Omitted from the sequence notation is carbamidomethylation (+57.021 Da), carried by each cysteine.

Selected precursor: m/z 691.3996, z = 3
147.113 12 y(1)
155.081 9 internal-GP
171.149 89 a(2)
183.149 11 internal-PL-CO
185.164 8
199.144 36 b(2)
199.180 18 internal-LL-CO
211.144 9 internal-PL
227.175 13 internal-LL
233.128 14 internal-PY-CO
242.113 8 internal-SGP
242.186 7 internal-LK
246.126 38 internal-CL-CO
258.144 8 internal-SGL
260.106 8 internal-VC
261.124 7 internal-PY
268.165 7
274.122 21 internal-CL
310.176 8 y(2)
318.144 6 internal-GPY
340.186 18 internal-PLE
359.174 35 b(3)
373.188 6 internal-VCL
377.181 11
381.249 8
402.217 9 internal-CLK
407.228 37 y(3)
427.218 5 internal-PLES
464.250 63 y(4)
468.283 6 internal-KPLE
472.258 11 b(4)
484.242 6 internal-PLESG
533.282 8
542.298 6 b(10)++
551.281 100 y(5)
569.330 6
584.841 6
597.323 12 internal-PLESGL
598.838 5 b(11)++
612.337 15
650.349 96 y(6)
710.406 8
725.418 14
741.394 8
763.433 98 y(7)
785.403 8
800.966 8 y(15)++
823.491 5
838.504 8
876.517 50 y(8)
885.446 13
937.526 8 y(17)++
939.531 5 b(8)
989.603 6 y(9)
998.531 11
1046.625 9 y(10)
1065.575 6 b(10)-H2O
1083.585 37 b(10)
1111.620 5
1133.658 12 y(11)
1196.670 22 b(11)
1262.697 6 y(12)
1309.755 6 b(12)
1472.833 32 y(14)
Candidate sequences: {"VVCLKPLESGLLLVSGPYK": "99%"}
Modified residues: only the fixed ones; Calculated mass: 2071.1751 Da; Organism: Phaeodactylum tricornutum; Neutral mass: 2071.177 Da; Residues whose order the peaks leave open: P6-L7

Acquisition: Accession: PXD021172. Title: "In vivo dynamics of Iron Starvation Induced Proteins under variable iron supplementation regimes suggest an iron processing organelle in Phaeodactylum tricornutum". Organism: Phaeodactylum tricornutum. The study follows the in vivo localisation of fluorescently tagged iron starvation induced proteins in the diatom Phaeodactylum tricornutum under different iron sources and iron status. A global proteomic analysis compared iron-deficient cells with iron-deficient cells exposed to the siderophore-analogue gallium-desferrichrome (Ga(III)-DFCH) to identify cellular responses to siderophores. Sample conditions: material: cells. The peptides result from digestion with trypsin. Instrument of acquisition: Q Exactive Plus.